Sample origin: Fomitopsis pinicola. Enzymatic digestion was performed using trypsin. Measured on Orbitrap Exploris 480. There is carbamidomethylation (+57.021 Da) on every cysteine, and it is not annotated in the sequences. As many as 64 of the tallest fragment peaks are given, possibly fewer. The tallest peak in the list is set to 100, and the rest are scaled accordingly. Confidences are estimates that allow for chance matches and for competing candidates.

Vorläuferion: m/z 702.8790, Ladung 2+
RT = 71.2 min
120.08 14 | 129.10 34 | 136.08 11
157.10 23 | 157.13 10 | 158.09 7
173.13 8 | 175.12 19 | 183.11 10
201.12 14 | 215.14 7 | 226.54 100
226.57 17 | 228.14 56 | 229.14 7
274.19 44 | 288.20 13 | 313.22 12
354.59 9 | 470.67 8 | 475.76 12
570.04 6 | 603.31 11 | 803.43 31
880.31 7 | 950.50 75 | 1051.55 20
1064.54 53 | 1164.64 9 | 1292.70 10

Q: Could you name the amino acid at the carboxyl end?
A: It is arginine (R).

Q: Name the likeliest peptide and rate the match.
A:
1. GVAINFVTVDDVR	very high

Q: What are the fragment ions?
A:
y1 +R: 175.12
y2 +V: 274.19
y5 +VDD: 603.31
y7 +VT: 803.43
y8 +F: 950.50
y8^2+: 475.76
y9 +N: 1064.54
b2 +GV: 157.10
b3 +A: 228.14
y1-17: 158.09
a2: 129.10
int. VT-28: 173.13
int. VT-18: 183.11
int. VT: 201.12
immonium F: 120.08